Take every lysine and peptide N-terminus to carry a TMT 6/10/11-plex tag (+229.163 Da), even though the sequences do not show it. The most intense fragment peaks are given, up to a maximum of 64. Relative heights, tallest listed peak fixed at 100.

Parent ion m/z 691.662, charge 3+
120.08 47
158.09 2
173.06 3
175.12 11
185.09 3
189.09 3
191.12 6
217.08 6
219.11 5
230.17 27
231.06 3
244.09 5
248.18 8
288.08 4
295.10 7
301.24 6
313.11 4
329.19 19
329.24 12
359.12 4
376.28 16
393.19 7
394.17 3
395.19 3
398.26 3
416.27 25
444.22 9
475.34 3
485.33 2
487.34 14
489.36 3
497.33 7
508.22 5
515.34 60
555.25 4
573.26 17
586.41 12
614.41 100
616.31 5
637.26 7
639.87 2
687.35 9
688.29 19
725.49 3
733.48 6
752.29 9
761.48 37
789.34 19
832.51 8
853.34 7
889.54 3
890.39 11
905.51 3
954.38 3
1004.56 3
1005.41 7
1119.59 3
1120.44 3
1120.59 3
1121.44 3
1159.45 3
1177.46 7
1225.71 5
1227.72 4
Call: VSVVFAGDDTTDEDAM(+15.99)R
Match probability: 99%
Modified residues: oxidation on M16 | Chemical formula: C83[13C]4H138N21[15N]O34S | Monoisotopic mass: 2071.9571 Da | Share of listed intensity explained: 87% | Observed mass: 2071.964 Da | Stretches of unproven order: A15-M16
Labelled peaks:
imm(F): 120.08
y1-NH3: 158.09
internal GD: 173.06
y1: 175.12
internal DT-CO: 189.09
internal FA-CO: 191.12
internal DT: 217.08
internal FA: 219.11
tag ion: 230.17
internal DD: 231.06
internal AGD: 244.09
internal GDD: 288.08
a1: 301.24
y3-CH4SO: 329.19
b1: 329.24
internal AGDD: 359.12
y3: 393.19
b2-H2O: 398.26
b2: 416.27
y4-CH4SO: 444.22
a3: 487.34
b3-H2O: 497.33
y4: 508.22
b3: 515.34
y5-CH4SO: 573.26
a4: 586.41
b4: 614.41
y5: 637.26
y6-CH4SO: 688.29
a5: 733.48
y6: 752.29
b5: 761.48
y7-CH4SO: 789.34
b6: 832.51
y7: 853.34
b7: 889.54
y8-CH4SO: 890.39
y8: 954.38
b8: 1004.56
y9-CH4SO: 1005.41
b9: 1119.59
y10-CH4SO: 1120.44
b9 13C: 1120.59
y10-CH4SO 13C: 1121.44
y11-CH4SO: 1177.46

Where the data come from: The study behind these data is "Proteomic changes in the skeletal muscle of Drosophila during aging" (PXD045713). Sample: Drosophila melanogaster. Recorded for this sample: run type: fraction series; strain: w1118; material: thorax (skeletal muscle), male; mixed conditions: age 1 week and 8 weeks; fraction: 15. The proteins had been digested by trypsin. MS2 spectra: HCD, acquired on Orbitrap Fusion.